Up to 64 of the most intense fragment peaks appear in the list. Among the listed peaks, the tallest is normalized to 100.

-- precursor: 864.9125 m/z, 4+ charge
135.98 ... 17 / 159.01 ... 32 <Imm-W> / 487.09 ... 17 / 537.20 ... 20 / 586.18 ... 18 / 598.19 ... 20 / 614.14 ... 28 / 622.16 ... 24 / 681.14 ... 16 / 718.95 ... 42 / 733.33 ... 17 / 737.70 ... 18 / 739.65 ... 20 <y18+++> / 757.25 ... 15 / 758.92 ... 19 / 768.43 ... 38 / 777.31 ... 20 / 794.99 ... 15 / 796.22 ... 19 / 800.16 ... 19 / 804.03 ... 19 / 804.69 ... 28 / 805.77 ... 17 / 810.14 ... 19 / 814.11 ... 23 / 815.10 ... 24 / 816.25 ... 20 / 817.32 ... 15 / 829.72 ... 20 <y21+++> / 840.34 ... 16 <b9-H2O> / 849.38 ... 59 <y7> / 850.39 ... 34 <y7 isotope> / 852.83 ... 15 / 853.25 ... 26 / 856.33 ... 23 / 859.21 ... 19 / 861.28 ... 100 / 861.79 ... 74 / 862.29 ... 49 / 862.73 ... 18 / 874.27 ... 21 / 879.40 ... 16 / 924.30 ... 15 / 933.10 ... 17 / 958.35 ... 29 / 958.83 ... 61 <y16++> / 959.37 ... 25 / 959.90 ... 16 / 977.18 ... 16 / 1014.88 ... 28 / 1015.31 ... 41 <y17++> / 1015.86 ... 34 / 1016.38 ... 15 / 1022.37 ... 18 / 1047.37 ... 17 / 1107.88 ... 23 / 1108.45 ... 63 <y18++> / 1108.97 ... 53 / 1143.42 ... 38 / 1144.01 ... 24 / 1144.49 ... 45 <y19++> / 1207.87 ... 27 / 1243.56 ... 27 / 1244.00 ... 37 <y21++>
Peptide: VGPM(+15.99)NNGDGLAQAWLGHPIFEDR(+0.98)DGEELFVR
Certainty: 0.30
Close rivals: VGPM(+15.99)NN(+0.98)GDGLAQAWLGHPIFEDRDGEELFVR, probability 0.25; VGPM(+15.99)NNGDGLAQAWLGHPIFEDRDGEELFVR(+0.98), probability 0.20
Precursor neutral mass: 3455.621 Da

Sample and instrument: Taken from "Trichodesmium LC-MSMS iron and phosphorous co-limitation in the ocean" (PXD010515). Sample source (organism): Trichodesmium erythraeum IMS101. Sample details: strain: IMS101. Protease for the digest: trypsin. These spectra were measured on Orbitrap Fusion. Fragment tolerance: 0.5 m/z.